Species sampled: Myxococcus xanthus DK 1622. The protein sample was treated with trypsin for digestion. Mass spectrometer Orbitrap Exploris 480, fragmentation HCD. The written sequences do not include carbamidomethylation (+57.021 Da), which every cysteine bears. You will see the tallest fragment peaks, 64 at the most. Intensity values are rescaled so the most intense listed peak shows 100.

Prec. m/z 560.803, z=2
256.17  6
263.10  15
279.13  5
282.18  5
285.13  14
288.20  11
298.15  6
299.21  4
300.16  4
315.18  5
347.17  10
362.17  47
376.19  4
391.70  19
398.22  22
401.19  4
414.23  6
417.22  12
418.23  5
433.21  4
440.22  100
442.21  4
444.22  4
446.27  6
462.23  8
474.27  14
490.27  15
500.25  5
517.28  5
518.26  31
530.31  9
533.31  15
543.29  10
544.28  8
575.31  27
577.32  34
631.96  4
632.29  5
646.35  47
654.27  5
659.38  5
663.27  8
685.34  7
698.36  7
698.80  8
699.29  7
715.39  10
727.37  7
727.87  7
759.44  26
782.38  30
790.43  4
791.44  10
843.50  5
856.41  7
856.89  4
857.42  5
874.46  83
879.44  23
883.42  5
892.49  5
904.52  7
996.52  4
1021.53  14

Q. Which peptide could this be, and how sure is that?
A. VFDLATGELR [confident, 99%]

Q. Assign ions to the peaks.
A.
mz,ion
288.20,y2
300.16,internal DLA
362.17,b3
376.19,internal FDL
474.27,y4
575.31,y5
646.35,y6
759.44,y7
874.46,y8
1021.53,y9